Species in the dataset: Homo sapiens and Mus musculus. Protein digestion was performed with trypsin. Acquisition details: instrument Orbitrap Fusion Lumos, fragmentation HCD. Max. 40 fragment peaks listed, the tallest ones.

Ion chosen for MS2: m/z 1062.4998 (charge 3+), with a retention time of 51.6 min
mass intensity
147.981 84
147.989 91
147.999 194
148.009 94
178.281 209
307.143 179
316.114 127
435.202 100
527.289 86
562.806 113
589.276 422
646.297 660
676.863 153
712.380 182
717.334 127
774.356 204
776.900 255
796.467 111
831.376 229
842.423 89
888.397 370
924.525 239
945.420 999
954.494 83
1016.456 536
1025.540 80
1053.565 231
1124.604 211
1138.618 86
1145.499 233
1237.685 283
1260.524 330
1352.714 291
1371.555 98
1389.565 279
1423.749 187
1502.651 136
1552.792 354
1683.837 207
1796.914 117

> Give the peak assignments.
307.143 -> y2 +C(cam)K, 435.202 -> y4 +GA, 589.276 -> y6 +PG, 646.297 -> y7 +G, 717.334 -> y8 +A, 774.356 -> y9 +G, 831.376 -> y10 +G, 888.397 -> y11 +G, 945.420 -> y12 +G, 1016.456 -> y13 +A, 1145.499 -> y14 +E, 1260.524 -> y15 +D, 1389.565 -> y16 +E, 1502.651 -> y17 +L, 796.467 -> b7, 924.525 -> b8 +Q, 1053.565 -> b9 +E, 1124.604 -> b10 +A, 562.806 -> b10(2+), 1237.685 -> b11 +L, 1352.714 -> b12 +D, 676.863 -> b12(2+), 1423.749 -> b13 +A, 712.380 -> b13(2+), 1552.792 -> b14 +E, 776.900 -> b14(2+), 1683.837 -> b15 +M, 842.423 -> b15(2+), 1796.914 -> b16 +L, 1371.555 -> y16-H2O, 316.114 -> int. DAE, 527.289 -> int. RLQE

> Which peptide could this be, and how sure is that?
VDLAQRLQEALDAEMLEDEAGGGGAGPGGAC(cam)K
Estimated confidence: 0.99

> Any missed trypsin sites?
1 left uncut: after R6.

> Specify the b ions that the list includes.
b7, b8, b9, b10, b11, b12, b13, b14, b15 and b16.